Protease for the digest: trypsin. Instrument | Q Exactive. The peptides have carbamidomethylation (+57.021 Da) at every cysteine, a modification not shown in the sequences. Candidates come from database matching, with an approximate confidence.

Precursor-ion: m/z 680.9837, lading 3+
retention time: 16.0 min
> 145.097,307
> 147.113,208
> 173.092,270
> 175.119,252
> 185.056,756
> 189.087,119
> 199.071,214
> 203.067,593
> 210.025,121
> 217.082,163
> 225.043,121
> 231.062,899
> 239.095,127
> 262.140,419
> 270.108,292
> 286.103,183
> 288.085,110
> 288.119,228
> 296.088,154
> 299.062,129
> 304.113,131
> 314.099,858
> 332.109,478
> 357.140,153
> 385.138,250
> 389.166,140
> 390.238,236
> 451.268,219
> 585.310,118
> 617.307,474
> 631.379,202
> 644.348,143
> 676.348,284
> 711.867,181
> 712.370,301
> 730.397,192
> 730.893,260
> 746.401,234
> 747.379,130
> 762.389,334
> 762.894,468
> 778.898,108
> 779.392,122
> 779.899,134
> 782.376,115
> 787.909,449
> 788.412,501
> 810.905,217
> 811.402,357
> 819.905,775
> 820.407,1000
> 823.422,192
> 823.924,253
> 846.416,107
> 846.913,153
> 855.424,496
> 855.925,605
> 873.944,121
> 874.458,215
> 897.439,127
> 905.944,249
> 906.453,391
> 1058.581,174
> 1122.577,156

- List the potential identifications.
  DDTADTATQTM[+15.9949]KDQLKDK - 99%

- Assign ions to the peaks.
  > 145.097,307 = int. TA-CO
> 147.113,208 = y1
> 173.092,270 = int. TA
> 175.119,252 = ?
> 185.056,756 = ?
> 189.087,119 = int. DT-CO
> 199.071,214 = int. DT-H2O
> 203.067,593 = a2
> 210.025,121 = ?
> 217.082,163 = int. DT
> 225.043,121 = ?
> 231.062,899 = b2
> 239.095,127 = ?
> 262.140,419 = y2
> 270.108,292 = int. DTA-H2O
> 286.103,183 = ?
> 288.085,110 = ?
> 288.119,228 = int. DTA
> 296.088,154 = ?
> 299.062,129 = ?
> 304.113,131 = a3
> 314.099,858 = b3-H2O
> 332.109,478 = b3
> 357.140,153 = ?
> 385.138,250 = b4-H2O
> 389.166,140 = int. TADT
> 390.238,236 = y3
> 451.268,219 = ?
> 585.310,118 = ?
> 617.307,474 = y10-NH3^2
> 631.379,202 = y5
> 644.348,143 = y11-CH4SO^2
> 676.348,284 = y11^2
> 711.867,181 = y12^2
> 712.370,301 = y12^2 M+1
> 730.397,192 = y13-CH4SO^2
> 730.893,260 = y13-CH4SO^2 M+1
> 746.401,234 = y6
> 747.379,130 = ?
> 762.389,334 = y13^2
> 762.894,468 = y13^2 M+1
> 778.898,108 = ?
> 779.392,122 = ?
> 779.899,134 = ?
> 782.376,115 = ?
> 787.909,449 = y14-CH4SO^2
> 788.412,501 = y14-CH4SO^2 M+1
> 810.905,217 = y14-H2O^2
> 811.402,357 = y14-H2O^2 M+1
> 819.905,775 = y14^2
> 820.407,1000 = y14^2 M+1
> 823.422,192 = y15-CH4SO^2
> 823.924,253 = y15-CH4SO^2 M+1
> 846.416,107 = y15-H2O^2
> 846.913,153 = y15-NH3^2
> 855.424,496 = y15^2
> 855.925,605 = y15^2 M+1
> 873.944,121 = y16-CH4SO^2
> 874.458,215 = ?
> 897.439,127 = y16-NH3^2
> 905.944,249 = y16^2
> 906.453,391 = y16^2 M+1
> 1058.581,174 = y9-CH4SO
> 1122.577,156 = y9

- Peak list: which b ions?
  b2 and b3.

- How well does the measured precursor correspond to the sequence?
  With a calculated m/z of 680.9845, the error comes to -1.2 ppm.

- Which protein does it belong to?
  Eukaryotic translation initiation factor 3 subunit G (TIF35, A0A2H3HAH5, Gibberella zeae), residues 116 to 133.

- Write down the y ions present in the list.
  y1, y2, y3, y5, y6, y9, y11, y12, y13, y14, y15 and y16.